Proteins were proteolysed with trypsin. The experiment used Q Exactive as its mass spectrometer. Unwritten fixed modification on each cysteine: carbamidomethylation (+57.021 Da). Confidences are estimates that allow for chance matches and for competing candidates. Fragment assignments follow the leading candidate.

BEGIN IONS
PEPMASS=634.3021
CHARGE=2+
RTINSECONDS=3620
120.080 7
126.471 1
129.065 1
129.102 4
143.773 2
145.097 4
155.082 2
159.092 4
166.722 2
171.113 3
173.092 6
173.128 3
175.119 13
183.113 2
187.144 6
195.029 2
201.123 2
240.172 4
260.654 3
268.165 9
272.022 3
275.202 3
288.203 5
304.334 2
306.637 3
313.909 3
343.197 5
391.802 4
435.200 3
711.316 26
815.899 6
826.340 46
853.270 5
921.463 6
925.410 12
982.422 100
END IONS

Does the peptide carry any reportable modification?
None.

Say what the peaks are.
175.12 (y1 +R) | 435.20 (y3 +ME) | 711.32 (y5 +FE) | 826.34 (y6 +D) | 925.41 (y7 +V) | 982.42 (y8 +G) | 173.09 (b2 +AT) | 343.20 (b4 +IG) | 155.08 (b2-H2O) | 268.17 (b3-H2O) | 145.10 (a2) | 171.11 (IG internal) | 120.08 (imm. F)

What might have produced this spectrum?
ATIGVDFEMER - 99%

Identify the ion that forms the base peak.
The m/z 982.422 peak is y8, meaning the last 8 residues (GVDFEMER), charge 1+.

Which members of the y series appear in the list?
y1, y3, y5, y6, y7 and y8.

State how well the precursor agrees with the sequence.
Error -1.4 ppm vs. calculated m/z 634.3030.

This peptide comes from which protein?
Ras-related protein Rab-34 (RAB34, Q9BZG1, Homo sapiens), residues 83 to 93; it is shared, with other genes numbering 2.